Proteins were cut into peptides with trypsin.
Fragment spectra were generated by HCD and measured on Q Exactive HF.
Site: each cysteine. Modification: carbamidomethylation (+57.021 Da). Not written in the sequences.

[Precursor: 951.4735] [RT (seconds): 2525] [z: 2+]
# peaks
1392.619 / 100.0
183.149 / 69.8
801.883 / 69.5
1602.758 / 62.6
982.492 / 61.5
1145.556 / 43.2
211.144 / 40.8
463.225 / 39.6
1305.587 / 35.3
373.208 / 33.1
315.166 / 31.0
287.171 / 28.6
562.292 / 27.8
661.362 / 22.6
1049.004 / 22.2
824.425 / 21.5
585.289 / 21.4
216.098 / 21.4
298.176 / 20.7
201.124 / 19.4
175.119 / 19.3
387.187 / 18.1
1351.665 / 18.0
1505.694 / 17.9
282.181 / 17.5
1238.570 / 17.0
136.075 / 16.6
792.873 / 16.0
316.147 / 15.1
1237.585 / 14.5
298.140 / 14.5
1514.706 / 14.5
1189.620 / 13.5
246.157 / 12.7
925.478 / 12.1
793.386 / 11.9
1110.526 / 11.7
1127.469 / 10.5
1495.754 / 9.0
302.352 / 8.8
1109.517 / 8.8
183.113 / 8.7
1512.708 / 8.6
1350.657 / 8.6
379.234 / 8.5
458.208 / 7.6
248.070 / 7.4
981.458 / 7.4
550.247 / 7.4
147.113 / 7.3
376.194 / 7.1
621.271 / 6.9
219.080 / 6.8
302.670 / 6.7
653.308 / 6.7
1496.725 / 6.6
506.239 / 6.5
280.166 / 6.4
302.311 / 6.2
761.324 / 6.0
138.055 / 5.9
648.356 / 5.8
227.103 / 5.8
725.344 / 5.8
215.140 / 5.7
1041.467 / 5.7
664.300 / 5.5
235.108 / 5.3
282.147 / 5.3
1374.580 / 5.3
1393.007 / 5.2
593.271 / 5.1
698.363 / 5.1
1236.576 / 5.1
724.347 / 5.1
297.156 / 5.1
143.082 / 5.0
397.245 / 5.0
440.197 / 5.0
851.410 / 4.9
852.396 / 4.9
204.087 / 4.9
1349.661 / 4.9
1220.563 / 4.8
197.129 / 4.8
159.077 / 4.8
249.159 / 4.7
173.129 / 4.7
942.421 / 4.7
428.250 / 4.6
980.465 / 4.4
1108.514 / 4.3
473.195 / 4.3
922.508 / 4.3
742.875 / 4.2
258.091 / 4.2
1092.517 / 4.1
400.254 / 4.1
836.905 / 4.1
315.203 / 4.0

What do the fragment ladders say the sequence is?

The precursor m/z of 951.4735 at charge 2+ translates to a neutral mass of 1900.932 Da.

y series | from C-terminus | start H2O + H+ (19.018):
y1 175.119: +156.101 = R
y3 376.194: +201.075 = tentatively N + S, order unknown
y4 463.225: +87.031 = S
y5 562.292: +99.067 = V
y6 661.362: +99.070 = V
y7 824.425: +163.063 = Y
y8 925.478: +101.053 = T
y9 982.492: +57.014 = G
y10 1145.556: +163.064 = Y
y11 1305.587: +160.031 = C(+57.02)
y12 1392.619: +87.032 = S
y13 1505.694: +113.075 = L/I
y14 1602.758: +97.064 = P
What is left from the last y ion to MH+: 299.18 = tentatively L/I + W, order unknown

Starting from a proton (1.007), the b series reads from the N-terminus:
b2 201.124: +200.117 = tentatively L/I + S, or T + V, order unknown
b4 397.245: +196.121 = tentatively P + V, order unknown

Between the cleavages of b 201.124 and y 1602.758, by the precursor mass: 99.06 = V

From these steps alone: [200.117 Da]VPLSCYGTYVVS[201.075 Da]R. Mass does not tell L from I, so L stands for either.

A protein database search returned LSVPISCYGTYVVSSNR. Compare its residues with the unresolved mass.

200.117 = LS (calculated 200.116)
201.075 = SN (calculated 201.075)
Whole peptide: calculated 1900.935 Da, measured 1900.932.

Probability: 99%
Matched peaks: y1 at 175.119, y3 at 376.194, y4 at 463.225, y5 at 562.292, y6 at 661.362, y7 at 824.425, y8 at 925.478, y9 at 982.492, y10 at 1145.556, y11 at 1305.587, y12 at 1392.619, y13 at 1505.694, y14 at 1602.758, y14++ at 801.883, y15++ at 851.410, b2 at 201.124, b4 at 397.245, y14-H2O++ at 792.873, b2-H2O at 183.113, b3-H2O at 282.181, b4-H2O at 379.234, a2 at 173.129, internal GT at 159.077, internal PI-CO at 183.149, internal VP at 197.129, internal PI at 211.144, internal SC at 248.070, internal PIS-H2O at 280.166, internal PIS at 298.176, internal VVSS at 373.208, internal PISC at 458.208, internal PISCY at 621.271, Imm-Y at 136.075
Likely co-fragmented peptide: DSLAYLQQQQAFMEAR/2 at m/z 949.96, with y2 at 246.157, b3 at 316.147, b4 at 387.187, y4 at 506.239, b5 at 550.247, y5 at 653.308, y6 at 724.347, y8 at 980.465, y9 at 1108.514, y10 at 1236.576, y11 at 1349.661